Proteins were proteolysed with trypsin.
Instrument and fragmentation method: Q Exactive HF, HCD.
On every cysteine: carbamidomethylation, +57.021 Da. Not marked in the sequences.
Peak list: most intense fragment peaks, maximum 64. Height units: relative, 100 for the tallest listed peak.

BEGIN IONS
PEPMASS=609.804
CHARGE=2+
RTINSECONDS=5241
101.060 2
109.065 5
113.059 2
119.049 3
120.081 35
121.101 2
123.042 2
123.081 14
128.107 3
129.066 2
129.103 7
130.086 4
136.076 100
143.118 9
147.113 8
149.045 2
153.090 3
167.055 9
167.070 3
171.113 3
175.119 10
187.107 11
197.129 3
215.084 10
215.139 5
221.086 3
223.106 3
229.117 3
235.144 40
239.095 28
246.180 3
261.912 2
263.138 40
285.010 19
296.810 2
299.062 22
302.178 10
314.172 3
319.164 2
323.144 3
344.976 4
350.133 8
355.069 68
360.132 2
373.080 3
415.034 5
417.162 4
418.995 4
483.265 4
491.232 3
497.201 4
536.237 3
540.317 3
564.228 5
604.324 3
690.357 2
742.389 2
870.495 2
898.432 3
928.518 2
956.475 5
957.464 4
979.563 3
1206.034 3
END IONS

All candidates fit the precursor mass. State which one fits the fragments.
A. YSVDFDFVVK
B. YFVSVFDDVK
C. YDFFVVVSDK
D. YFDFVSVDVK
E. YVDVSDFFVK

Best fit: E
Per candidate, the matched b and y ions number 2 for A, 2 for B, 2 for C, 2 for D and 6 for E.

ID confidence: 0.98
Fragment matches:
147.113,y1
246.180,y2
540.317,y4
742.389,y6
956.475,y8
263.138,b2
129.103,y1-H2O
130.086,y1-NH3
235.144,a2
187.107,int VS
314.172,int VDV
350.133,int SDF
417.162,int DVSD
497.201,int SDFF
120.081,imm F
136.076,imm Y